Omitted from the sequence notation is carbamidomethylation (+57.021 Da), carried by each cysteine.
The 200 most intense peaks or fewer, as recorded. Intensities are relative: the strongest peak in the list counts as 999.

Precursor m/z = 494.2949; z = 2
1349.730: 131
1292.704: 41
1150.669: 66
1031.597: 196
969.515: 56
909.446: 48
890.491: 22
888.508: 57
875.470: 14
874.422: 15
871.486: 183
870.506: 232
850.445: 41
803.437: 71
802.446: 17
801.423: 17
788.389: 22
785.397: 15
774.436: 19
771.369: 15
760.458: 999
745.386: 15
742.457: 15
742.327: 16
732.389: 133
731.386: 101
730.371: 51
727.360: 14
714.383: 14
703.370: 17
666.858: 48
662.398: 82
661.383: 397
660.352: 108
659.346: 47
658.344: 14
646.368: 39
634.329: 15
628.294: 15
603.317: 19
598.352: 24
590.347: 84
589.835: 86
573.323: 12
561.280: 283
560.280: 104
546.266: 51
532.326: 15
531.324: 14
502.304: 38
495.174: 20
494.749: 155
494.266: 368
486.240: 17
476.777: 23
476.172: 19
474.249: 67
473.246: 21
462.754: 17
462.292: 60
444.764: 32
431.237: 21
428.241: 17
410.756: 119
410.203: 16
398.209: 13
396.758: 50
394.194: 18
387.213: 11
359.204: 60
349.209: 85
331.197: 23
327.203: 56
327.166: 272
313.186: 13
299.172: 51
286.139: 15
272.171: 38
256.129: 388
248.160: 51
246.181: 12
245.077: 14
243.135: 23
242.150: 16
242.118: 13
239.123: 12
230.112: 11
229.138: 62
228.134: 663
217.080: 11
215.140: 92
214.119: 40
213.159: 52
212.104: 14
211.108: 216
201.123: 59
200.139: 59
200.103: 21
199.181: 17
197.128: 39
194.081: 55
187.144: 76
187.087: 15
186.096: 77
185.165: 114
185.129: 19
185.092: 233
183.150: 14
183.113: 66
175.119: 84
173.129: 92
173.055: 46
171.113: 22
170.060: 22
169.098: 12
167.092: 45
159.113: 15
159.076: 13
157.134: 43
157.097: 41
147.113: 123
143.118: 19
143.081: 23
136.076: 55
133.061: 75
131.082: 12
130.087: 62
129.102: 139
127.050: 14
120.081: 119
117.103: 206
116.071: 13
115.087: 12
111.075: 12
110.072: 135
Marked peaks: y1 147.113, y2 248.160, y3 349.209, y4 462.292, y5 590.347, y6 661.383, y6++ 331.197, y7 760.458, y8 888.508, y8++ 444.764, b2 228.134, b3 327.203, y1-H2O 129.102, y1-NH3 130.087, y5-NH3 573.323, y8-H2O 870.506, y8-NH3 871.486, b2-NH3 211.108, a2 200.139, internal QVA 299.172, internal AQL 313.186, b2 isotope 229.138
Peptide: VQVAQLTTK (confidence 99%)
Modified residues: none
Formula: C43H78N12O14
Error: -0.8 ppm
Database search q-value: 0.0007
Observed mass: 986.575 Da
Order taken from the database: none

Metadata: Source organism: Arabidopsis thaliana. The proteins underwent trypsin digestion. Spectra from Q Exactive HF. Processing: isotope clusters collapsed and converted to charge 1; other peaks left as measured.